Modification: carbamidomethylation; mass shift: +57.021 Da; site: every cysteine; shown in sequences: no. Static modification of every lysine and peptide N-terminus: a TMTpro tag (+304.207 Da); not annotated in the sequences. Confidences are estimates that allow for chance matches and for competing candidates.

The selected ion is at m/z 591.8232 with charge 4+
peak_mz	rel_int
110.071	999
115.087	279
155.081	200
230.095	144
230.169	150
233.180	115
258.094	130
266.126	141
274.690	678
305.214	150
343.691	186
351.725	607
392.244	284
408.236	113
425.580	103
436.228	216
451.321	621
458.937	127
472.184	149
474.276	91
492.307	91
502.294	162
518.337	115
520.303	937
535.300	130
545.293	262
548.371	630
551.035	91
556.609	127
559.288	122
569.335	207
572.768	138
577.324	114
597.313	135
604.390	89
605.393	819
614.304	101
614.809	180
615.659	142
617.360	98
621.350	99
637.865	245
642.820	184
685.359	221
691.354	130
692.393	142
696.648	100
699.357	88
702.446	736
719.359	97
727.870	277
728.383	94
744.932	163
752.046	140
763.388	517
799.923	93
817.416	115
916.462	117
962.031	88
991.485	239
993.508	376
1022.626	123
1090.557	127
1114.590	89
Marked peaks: y1 +K 451.321, y2 +P 548.371, y2 2+ 274.690, y3 +G 605.393, y4 +P 702.446, y4 2+ 351.725, y9 2+ 569.335, y10 2+ +H 637.865, y10 3+ 425.580, y15 3+ 615.659, b1 +S 392.244, b2 +Q 520.303, b3 +P 617.360, b6 +CVD 991.485, b7 +V 1090.557, b8 2+ +H 614.304, b9 2+ +G 642.820, b10 2+ +L 699.357, b11 2+ +G 727.870, b12 2+ +A 763.388, b2-H2O 502.294, b11-NH3 2+ 719.359, a2 492.307, internal PG 155.081, internal GAH 266.126, internal PCVD 472.184, immonium H 110.071, intact tag 305.214
Proposed peptide: SQPCVDVHGLGAHPGPK
Est. probability: 99%
Mods: only the fixed ones | Molecular formula: C91[13C]14H168N26[15N]4O29S | Calculated mass: 2363.2665 Da | Bonds covered: 14 of 16 | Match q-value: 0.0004 | Source protein: Junctional cadherin 5-associated protein (JCAD, Q9P266) | Precursor neutral mass: 2363.264 Da | Order taken from the database: C4-D6

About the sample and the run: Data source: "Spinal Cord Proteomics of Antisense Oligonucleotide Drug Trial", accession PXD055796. The analysed material came from Homo sapiens. Conditions of this sample: run type: fraction series; material: spinal cord tissue; extract: high-pH reversed-phase peptide fraction; fraction: 86. The peptides result from digestion with trypsin. Fragment spectra were generated by HCD and measured on Orbitrap Astral.